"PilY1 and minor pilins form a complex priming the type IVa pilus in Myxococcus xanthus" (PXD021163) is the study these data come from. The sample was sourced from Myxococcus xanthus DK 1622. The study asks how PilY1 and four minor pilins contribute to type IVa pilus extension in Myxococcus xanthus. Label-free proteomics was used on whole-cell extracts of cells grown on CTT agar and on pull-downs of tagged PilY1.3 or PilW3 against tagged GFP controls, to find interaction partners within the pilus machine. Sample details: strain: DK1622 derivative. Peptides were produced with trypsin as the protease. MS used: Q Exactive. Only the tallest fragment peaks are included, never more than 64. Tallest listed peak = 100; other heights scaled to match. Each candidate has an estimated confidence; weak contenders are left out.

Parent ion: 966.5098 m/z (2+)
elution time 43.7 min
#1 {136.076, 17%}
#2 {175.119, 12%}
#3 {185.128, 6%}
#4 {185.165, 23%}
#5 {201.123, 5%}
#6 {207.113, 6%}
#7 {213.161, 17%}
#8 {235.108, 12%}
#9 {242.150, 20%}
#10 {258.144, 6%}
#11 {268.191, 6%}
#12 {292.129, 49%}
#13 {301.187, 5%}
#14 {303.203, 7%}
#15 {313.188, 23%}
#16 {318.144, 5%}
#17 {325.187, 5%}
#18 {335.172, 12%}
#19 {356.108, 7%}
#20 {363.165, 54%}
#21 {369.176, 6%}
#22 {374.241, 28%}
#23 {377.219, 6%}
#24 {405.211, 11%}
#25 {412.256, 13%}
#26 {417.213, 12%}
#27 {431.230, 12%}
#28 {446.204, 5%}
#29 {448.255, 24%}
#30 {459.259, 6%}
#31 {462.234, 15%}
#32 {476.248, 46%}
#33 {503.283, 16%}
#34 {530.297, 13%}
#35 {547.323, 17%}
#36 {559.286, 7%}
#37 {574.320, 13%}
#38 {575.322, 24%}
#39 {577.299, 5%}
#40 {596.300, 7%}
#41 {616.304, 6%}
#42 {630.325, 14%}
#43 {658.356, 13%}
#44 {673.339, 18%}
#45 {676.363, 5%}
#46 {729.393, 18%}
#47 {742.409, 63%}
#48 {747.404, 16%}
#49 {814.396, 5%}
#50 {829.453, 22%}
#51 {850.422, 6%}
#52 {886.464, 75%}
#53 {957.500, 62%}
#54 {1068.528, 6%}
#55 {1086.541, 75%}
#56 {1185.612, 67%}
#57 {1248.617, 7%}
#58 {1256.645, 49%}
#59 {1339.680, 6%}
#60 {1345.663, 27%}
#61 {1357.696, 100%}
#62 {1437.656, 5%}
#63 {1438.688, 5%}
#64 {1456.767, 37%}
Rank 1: AYGALVTAVEAGSPAAEAGVK (prob. 0.99)
Elemental formula: C85H138N22O29 | Error: +2.6 ppm | Explained intensity: 78% | Backbone bonds with an ion: 15 of 20 | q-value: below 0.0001 | Protein's organism: Myxococcus xanthus | Observed mass: 1931.005 Da | Order taken from the database: A1-Y2, G12-S13, P14-A15, G19-K21
Peak assignments:
136.076 → imm. Y
185.128 → AL internal
185.165 → LV-CO internal
201.123 → VT internal
207.113 → a2
213.161 → LV internal
235.108 → b2
242.150 → GAL internal
292.129 → b3
303.203 → y3
335.172 → a4
363.165 → b4
369.176 → PAAE internal
374.241 → y4
405.211 → YGAL internal
448.255 → a5
476.248 → b5
503.283 → y5
547.323 → a6
574.320 → y6
575.322 → b6
658.356 → b7-H2O
676.363 → b7
729.393 → b8-H2O
742.409 → y8
747.404 → b8
886.464 → y10
957.500 → y11
1068.528 → y12-H2O
1086.541 → y12
1185.612 → y13
1256.645 → y14
1339.680 → y15-H2O
1357.696 → y15
1456.767 → y16